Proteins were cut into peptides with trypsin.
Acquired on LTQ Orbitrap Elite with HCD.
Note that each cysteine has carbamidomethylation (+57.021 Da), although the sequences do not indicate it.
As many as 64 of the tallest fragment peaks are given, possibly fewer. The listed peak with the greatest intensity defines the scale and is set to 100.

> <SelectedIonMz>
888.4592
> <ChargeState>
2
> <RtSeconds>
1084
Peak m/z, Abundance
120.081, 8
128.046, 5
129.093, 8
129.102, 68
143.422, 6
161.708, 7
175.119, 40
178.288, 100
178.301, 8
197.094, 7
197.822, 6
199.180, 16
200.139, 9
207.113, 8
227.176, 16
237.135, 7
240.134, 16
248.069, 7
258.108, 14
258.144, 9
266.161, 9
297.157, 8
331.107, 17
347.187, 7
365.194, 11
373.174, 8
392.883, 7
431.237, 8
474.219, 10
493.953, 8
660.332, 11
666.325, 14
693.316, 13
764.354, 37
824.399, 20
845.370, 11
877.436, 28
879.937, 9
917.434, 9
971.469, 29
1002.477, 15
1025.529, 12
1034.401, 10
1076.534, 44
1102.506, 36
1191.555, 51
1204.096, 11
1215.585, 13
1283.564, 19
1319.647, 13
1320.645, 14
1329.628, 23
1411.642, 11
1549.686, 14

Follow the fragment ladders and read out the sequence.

Taking the precursor at m/z 888.4592 with its charge of 2+, we get a neutral mass of 1774.904 Da.

y series, read from the C-terminus, beginning at water plus a proton (19.018):
y1 175.119: +156.101 = R
y3 431.237: +256.118 = perhaps Q + Q
y5 693.316: +262.079 = a gap consistent with D + F, or D + M(+15.99), or M + M
y6 764.354: +71.038 = A
y7 877.436: +113.082 = L/I
y9 1076.534: +199.098 = a gap consistent with A + Q
y10 1191.555: +115.021 = D
y11 1319.647: +128.092 = K
Mass difference, last y ion to MH+: 456.26 = residues not identified by this step

That gives [456.26]KD[199.098]LA[262.079][256.118]R; these steps do not settle the rest. Mass does not tell L from I, so L stands for either.

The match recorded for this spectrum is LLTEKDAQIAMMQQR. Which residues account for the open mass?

456.26 = LLTE (calculated 456.258)
199.098 = AQ (calculated 199.096)
262.079 = MM (calculated 262.081)
256.118 = QQ (calculated 256.117)
Calculated mass 1774.907 Da; observed 1774.904 Da.

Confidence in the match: 99%
Peaks accounted for: y1 = 175.12, y3 = 431.24, y5 = 693.32, y6 = 764.35, y7 = 877.44, y9 = 1076.53, y10 = 1191.56, y11 = 1319.65, y11 2+ = 660.33, b2 = 227.18, a2 = 199.18, EKD internal = 373.17, TEKD internal = 474.22, y11 13C = 1320.65
Likely also present: SCTVNIMFGTPQEHR/2 at m/z 888.91, with b2 = 248.07, y7 = 824.40, y8 = 971.47, y9 = 1102.51, y11 = 1329.63